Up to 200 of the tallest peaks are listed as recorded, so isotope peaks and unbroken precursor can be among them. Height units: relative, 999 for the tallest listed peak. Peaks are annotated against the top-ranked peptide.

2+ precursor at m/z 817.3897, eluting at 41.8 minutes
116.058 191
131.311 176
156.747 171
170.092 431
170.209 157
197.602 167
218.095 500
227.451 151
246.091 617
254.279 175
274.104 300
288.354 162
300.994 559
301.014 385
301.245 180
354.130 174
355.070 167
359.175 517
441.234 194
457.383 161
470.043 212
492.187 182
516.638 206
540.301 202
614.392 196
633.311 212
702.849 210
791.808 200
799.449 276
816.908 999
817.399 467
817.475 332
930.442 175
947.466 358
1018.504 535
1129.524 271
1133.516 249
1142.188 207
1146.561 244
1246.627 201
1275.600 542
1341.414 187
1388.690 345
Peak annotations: 218.095 a2, 246.091 b2, 359.175 b3, 633.311 y5, 930.442 y7-NH3, 947.466 y7, 1018.504 y8, 1146.561 y9, 1275.600 y10, 1388.690 y11
Leading candidate: NMLEQANK(lac)DLEEK
Confidence: strong, 90%
Elemental formula: C67H112N18O27S | Calculated mass: 1632.7665 Da | Bonds covered: 6 of 12 | Precursor neutral mass: 1632.765 Da

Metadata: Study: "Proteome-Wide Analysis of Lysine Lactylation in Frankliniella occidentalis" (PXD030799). Source organism: Frankliniella sp. BIOUG14947-G11. Survey of lysine lactylation across the proteome of the western flower thrips, a vector of plant viruses. Whole thrips proteins were digested and lactylated peptides were enriched with an anti-lactyllysine antibody; there are no experimental groups. Sample conditions: material: whole insect; extract: anti-lactyllysine immunoaffinity enrichment. Enzymatic digestion was performed using trypsin. Instrument and fragmentation method: Q Exactive HF, HCD.